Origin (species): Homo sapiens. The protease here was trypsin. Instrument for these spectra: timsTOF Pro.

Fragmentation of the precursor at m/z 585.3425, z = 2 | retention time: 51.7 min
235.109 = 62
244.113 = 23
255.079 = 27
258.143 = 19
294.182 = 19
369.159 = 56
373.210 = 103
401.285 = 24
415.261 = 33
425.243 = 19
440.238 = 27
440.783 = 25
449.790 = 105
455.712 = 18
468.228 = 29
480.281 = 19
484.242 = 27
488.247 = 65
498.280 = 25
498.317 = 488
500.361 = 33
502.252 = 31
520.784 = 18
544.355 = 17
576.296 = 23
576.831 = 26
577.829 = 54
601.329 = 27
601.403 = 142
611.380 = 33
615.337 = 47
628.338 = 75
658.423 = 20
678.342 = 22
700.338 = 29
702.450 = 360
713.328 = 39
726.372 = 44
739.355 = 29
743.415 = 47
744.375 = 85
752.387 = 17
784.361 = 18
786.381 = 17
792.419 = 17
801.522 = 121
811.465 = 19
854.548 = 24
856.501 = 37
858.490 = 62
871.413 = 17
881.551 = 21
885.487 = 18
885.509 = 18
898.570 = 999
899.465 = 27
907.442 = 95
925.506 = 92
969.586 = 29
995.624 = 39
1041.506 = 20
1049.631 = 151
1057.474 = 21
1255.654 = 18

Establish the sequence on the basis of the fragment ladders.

With m/z 585.3425 and charge 2+, the precursor has a neutral mass of 1168.670 Da.

y ladder (C-terminus first), start = water + proton (19.018):
y? 401.285: +382.267 = a gap that this step does not resolve
y? 500.361: +99.076 = V
y? 601.403: +101.042 = T
y? 702.450: +101.047 = T
y? 801.522: +99.072 = V
y? 898.570: +97.048 = P
y? 995.624: +97.054 = P
Whole peptide (MH+) minus the last y ion: 174.05 = C(+71.04)

b ions in order from the N-terminus, measured from a proton (1.007):
b? 369.159: +368.152 = a gap that this step does not resolve
b? 468.228: +99.069 = V

Result: C(pam)PPVTTV<gap 382.267>, incomplete where a mass is shown.

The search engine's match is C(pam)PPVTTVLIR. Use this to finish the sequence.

382.267: LIR, 382.269 by calculation
Whole peptide: calculated 1168.664 Da, measured 1168.670.

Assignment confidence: 99%
Peak identities:
a2	244.113
internal PPV	294.182
b3	369.159
y3	401.285
y8-H2O^2	440.783
y8^2	449.790
b4	468.228
y9^2	498.317
y4	500.361
parent-NH3^2	576.831
y5	601.403
internal PVTTVL	611.380
y6	702.450
y7	801.522
y8-NH3	881.551
y8	898.570
y9	995.624
Further peaks fit a co-eluting peptide: DFYELEPEK (2+), giving y3 373.210, y4 502.252, y5 615.337, y6 744.375, y7 907.442